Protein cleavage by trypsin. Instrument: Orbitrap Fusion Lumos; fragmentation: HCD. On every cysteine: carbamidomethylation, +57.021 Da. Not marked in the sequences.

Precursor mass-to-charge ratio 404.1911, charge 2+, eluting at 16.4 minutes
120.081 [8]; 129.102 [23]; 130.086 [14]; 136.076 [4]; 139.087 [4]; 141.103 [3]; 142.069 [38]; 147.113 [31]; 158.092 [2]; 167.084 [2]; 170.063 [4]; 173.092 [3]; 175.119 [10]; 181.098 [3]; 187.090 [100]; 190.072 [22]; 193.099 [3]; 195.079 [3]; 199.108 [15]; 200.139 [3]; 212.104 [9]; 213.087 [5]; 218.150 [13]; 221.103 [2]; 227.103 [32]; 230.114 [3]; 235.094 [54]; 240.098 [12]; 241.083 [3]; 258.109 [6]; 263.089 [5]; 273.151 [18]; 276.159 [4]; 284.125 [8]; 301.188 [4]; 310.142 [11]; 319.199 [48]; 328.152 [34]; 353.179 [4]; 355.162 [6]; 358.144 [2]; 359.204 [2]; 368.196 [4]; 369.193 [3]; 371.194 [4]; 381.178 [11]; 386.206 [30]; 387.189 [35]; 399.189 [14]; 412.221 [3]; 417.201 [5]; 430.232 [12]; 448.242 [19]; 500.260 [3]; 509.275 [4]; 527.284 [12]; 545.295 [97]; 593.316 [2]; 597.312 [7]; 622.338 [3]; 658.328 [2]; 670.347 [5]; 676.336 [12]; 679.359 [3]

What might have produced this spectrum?
MMPETAK (99%)

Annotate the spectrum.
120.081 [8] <unassigned>; 129.102 [23] <y1-H2O>; 130.086 [14] <y1-NH3>; 136.076 [4] <unassigned>; 139.087 [4] <unassigned>; 141.103 [3] <unassigned>; 142.069 [38] <unassigned>; 147.113 [31] <y1>; 158.092 [2] <unassigned>; 167.084 [2] <unassigned>; 170.063 [4] <unassigned>; 173.092 [3] <unassigned>; 175.119 [10] <unassigned>; 181.098 [3] <unassigned>; 187.090 [100] <unassigned>; 190.072 [22] <unassigned>; 193.099 [3] <unassigned>; 195.079 [3] <unassigned>; 199.108 [15] <unassigned>; 200.139 [3] <y2-H2O>; 212.104 [9] <unassigned>; 213.087 [5] <unassigned>; 218.150 [13] <y2>; 221.103 [2] <unassigned>; 227.103 [32] <unassigned>; 230.114 [3] <unassigned>; 235.094 [54] <a2>; 240.098 [12] <unassigned>; 241.083 [3] <unassigned>; 258.109 [6] <unassigned>; 263.089 [5] <b2>; 273.151 [18] <y5++>; 276.159 [4] <unassigned>; 284.125 [8] <unassigned>; 301.188 [4] <y3-H2O>; 310.142 [11] <int(PET-H2O)>; 319.199 [48] <y3>; 328.152 [34] <int(PET)>; 353.179 [4] <unassigned>; 355.162 [6] <unassigned>; 358.144 [2] <int(MPE)>; 359.204 [2] <unassigned>; 368.196 [4] <unassigned>; 369.193 [3] <unassigned>; 371.194 [4] <unassigned>; 381.178 [11] <unassigned>; 386.206 [30] <unassigned>; 387.189 [35] <unassigned>; 399.189 [14] <int(PETA)>; 412.221 [3] <unassigned>; 417.201 [5] <unassigned>; 430.232 [12] <y4-H2O>; 448.242 [19] <y4>; 500.260 [3] <unassigned>; 509.275 [4] <unassigned>; 527.284 [12] <y5-H2O>; 545.295 [97] <y5>; 593.316 [2] <unassigned>; 597.312 [7] <unassigned>; 622.338 [3] <unassigned>; 658.328 [2] <y6-H2O>; 670.347 [5] <unassigned>; 676.336 [12] <y6>; 679.359 [3] <unassigned>

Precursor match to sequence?
Against the calculated m/z of 404.1906, the error is +1.2 ppm.

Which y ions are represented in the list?
y1, y2, y3, y4, y5 and y6.